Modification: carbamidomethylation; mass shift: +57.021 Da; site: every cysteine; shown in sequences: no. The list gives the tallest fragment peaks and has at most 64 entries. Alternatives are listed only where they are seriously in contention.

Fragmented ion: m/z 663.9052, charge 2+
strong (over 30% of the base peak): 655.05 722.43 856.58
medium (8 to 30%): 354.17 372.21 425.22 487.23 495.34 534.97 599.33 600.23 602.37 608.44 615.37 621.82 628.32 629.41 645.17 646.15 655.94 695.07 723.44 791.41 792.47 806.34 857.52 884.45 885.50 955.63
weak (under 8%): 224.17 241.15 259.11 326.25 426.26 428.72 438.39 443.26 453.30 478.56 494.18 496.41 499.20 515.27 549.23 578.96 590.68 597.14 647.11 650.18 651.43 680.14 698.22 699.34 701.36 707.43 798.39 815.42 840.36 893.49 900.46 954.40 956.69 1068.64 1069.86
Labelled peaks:
  224.17 y(2)
  241.15 b(2)-H2O
  259.11 b(2)
  354.17 b(3)-H2O
  372.21 b(3)
  438.39 y(4)
  443.26 a(4)
  453.30 b(4)-H2O
  495.34 y(5)
  496.41 y(5) M+1
  534.97 y(10)^2
  599.33 y(11)^2
  608.44 y(6)
  655.05 precursor-H2O^2
  701.36 b(6)-H2O
  722.43 y(7)
  723.44 y(7) M+1
  815.42 b(7)-NH3
  856.58 y(8)
  857.52 y(8) M+1
  955.63 y(9)
  956.69 y(9) M+1
  1068.64 y(10)
Candidate: EELVK(+6)NLGTIAK(+6), 99%
Mods: a heavy SILAC label on K5 and a heavy SILAC label on K12
Elemental formula: C46[13C]12H103N15O19
Bond coverage: 9 of 11
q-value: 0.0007
Source protein: Endoplasmin (Hsp90b1, P08113)
Location: 157-168
Protein's organism: Mus musculus
Observed mass: 1325.796 Da
Order taken from the database: T9-I10, A11-K12

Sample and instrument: Sample from Mus musculus. Conditions of this sample: treatment: pulsed SILAC heavy lysine diet. The sample was digested using trypsin. Acquired with CID fragmentation. MS2 resolution: low (0.5 m/z tolerance).